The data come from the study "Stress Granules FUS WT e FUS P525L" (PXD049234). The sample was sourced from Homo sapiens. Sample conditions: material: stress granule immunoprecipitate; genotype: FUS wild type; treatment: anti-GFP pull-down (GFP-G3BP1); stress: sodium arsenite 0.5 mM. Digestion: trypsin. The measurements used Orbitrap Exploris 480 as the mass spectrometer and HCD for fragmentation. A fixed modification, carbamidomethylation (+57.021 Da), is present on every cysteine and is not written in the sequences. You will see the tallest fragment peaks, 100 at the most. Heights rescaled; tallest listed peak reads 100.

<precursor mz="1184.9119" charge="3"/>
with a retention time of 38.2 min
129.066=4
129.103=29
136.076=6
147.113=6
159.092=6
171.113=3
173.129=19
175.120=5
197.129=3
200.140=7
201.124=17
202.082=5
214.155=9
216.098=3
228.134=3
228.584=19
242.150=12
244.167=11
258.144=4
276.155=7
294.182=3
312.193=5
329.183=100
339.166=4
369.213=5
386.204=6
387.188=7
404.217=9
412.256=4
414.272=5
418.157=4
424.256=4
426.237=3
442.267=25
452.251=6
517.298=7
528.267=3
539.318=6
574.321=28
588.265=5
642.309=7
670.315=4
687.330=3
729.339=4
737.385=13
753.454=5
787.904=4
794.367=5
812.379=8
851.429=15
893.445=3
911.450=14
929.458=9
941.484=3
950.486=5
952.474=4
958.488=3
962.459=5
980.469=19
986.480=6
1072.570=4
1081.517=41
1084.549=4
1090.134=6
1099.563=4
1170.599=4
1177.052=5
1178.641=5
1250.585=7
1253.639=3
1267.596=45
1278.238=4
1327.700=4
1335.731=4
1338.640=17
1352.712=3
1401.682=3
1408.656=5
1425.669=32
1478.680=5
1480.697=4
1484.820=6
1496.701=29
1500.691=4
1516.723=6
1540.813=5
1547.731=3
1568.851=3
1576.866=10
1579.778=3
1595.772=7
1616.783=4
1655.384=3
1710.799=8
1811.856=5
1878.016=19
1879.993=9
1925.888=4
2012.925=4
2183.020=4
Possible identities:
#1 TVQIPITSENSTVGLSNTDVASAWTENYGLQEK [99%]
Modified residues: none
Elemental formula: C153H242N40O57
Monoisotopic mass: 3551.7268 Da
Intensity explained: 71%
Cleavages seen: 25 of 32
Protein: Syntaxin-binding protein 4 (STXBP4, Q6ZWJ1)
Protein's organism: Homo sapiens
Observed mass: 3551.714 Da
Residues whose order the peaks leave open: T1-V2, I6-T7, S8-S11, T12-V13, G14-L15
Assigned peaks:
147.113: y1 +K
276.155: y2 +E
404.217: y3 +Q
517.298: y4 +L
574.321: y5 +G
737.385: y6 +Y
851.429: y7 +N
980.469: y8 +E
1081.517: y9 +T
1267.596: y10 +W
1338.640: y11 +A
1425.669: y12 +S
1496.701: y13 +A
1595.772: y14 +V
1710.799: y15 +D
1811.856: y16 +T
1925.888: y17 +N
2012.925: y18 +S
2183.020: y20 +GL
201.124: b2 +TV
329.183: b3 +Q
442.267: b4 +I
539.318: b5 +P
753.454: b7 +IT
1170.599: b11
1540.813: b15
129.103: y1-18
258.144: y2-18
386.204: y3-18
387.188: y3-17
962.459: y8-18
1250.585: y10-17
1408.656: y12-17
1478.680: y13-18
1547.731: y29-17(2+)
424.256: b4-18
1253.639: b12-18
1352.712: b13-18
173.129: a2
414.272: a4
171.113: GL internal
200.140: VQ-28 internal
202.082: NS internal
214.155: QI-28 internal
216.098: NT internal
228.134: VQ internal
242.150: QI internal
294.182: PIT-18 internal
312.193: PIT internal
418.157: SENS internal
528.267: PITSE internal
642.309: PITSEN internal
136.076: imm(Y)
159.092: imm(W)